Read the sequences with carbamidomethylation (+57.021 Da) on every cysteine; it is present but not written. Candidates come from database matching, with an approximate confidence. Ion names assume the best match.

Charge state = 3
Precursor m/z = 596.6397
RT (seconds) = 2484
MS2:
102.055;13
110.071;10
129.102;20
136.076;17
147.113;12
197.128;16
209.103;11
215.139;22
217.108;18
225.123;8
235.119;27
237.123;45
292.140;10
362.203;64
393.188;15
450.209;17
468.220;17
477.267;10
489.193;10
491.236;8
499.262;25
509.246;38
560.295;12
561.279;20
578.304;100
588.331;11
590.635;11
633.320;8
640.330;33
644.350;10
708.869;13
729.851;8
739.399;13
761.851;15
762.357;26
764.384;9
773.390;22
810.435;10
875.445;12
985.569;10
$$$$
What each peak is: 147.113: y1 +K; 633.320: y5; 762.357: y6 +E; 875.445: y7 +I; 644.350: y11²⁺; 708.869: y12²⁺ +E; 773.390: y13²⁺ +E; 129.102: y1-H2O; 764.384: y13-H2O²⁺; 225.123: b2-H2O; 102.055: a1; 215.139: a2; 590.635: prec-H2O³⁺
Candidate peptides:
- ELEEANKVIEDQKDK 0.99
Calculated mass: 1786.8949 Da; Precursor mass error: +1.3 ppm; Bond coverage: 7 of 14; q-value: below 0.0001; Observed mass: 1786.897 Da; Order taken from the database: E1-L2, A5-V8, D11-D14
Probably co-isolated: TYGGHGEQM[Oxidation]AVYASTAK [z=3] - 477.267: y5; 640.330: y6; 739.399: y7; 810.435: y8

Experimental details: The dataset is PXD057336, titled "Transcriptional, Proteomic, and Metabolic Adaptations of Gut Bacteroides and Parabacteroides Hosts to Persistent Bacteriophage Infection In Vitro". The protease here was trypsin. Acquired on Orbitrap Exploris 480 with HCD.